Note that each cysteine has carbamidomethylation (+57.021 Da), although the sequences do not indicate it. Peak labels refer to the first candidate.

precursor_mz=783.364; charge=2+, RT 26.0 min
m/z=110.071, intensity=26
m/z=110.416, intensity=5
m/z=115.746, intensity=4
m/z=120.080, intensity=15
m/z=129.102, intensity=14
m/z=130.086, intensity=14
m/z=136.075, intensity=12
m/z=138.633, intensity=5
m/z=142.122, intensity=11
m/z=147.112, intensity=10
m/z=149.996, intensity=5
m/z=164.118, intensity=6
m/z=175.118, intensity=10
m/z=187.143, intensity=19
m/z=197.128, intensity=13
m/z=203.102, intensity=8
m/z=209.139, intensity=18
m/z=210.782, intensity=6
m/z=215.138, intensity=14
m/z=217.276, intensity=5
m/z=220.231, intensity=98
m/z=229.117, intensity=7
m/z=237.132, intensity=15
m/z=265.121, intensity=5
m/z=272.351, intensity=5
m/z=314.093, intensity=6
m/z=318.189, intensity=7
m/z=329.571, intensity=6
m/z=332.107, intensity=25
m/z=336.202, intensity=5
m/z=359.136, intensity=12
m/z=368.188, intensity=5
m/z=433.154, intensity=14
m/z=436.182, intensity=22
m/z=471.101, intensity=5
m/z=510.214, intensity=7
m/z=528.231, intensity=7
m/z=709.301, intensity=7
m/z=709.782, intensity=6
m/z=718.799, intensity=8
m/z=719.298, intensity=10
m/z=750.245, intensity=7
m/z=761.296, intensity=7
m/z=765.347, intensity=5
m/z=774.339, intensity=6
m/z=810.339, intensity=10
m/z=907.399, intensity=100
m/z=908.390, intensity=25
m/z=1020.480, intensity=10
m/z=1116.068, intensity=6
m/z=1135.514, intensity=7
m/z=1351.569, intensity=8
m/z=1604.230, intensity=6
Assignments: y1-H2O+ at 129.102, y1-NH3+ at 130.086, y1+ at 147.112, a2+ at 187.143, b2-H2O+ at 197.128, b2+ at 215.138, int. TDD at 332.107, int. PTC at 359.136, int. TTDD at 433.154, y3+ at 436.182, b5-H2O+ at 528.231, y5+ at 709.301, int. PTCLCE at 761.296, precursor-H2O++ at 774.339, y6+ at 810.339, y7+ at 907.399, y8+ at 1020.480, y9+ at 1135.514, y11+ at 1351.569
Best hit: ITTDDIPTCLCEK
ID confidence: 80%
Also possible: ITTDDIPTCICEK (prob. 15%)
I/L variants: identical fragment masses.
Observed mass: 1564.713 Da

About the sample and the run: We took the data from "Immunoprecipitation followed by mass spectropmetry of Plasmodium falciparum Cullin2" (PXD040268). The origin of the sample is Plasmodium falciparum 3D7. Sample details: material: asexual blood-stage parasites (saponin-isolated); genotype: PfCullin-2-cDDHA knock-in (HA-tagged); treatment: bait PfCullin-2-HA; extract: anti-HA immunoprecipitate. Proteolysis was carried out with trypsin. The mass spectrometer used was Q Exactive HF, with HCD as the fragmentation method.